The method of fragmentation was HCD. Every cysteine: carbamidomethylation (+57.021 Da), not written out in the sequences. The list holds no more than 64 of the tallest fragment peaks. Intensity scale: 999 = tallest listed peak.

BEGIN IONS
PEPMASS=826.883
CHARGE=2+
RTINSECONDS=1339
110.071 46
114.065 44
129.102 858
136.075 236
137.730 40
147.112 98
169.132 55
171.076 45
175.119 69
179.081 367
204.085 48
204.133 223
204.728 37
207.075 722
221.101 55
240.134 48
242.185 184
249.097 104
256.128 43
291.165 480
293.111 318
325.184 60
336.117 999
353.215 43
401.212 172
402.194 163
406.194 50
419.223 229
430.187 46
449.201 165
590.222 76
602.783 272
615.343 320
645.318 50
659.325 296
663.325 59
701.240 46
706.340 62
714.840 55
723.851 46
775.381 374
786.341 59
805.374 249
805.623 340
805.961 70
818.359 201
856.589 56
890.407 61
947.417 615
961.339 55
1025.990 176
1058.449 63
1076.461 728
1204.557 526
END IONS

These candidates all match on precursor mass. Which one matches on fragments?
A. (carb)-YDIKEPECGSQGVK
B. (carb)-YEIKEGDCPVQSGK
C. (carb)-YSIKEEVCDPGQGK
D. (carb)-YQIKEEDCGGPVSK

Choice B, (carb)-YEIKEGDCPVQSGK.

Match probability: 0.99
Peak labels: 147.112 -> y1 | 204.133 -> y2 | 291.165 -> y3 | 419.223 -> y4 | 615.343 -> y6 | 890.407 -> y8 | 947.417 -> y9 | 1076.461 -> y10 | 1204.557 -> y11 | 602.783 -> y11²⁺ | 659.325 -> y12²⁺ | 723.851 -> y13²⁺ | 207.075 -> b1 | 336.117 -> b2 | 449.201 -> b3 | 706.340 -> b5 | 129.102 -> y1-H2O | 401.212 -> y4-H2O | 402.194 -> y4-NH3 | 1058.449 -> y10-H2O | 714.840 -> y13-H2O²⁺ | 179.081 -> a1 | 818.359 -> parent-NH3²⁺ | 242.185 -> IK internal | 325.184 -> PVQ internal | 136.075 -> Imm-Y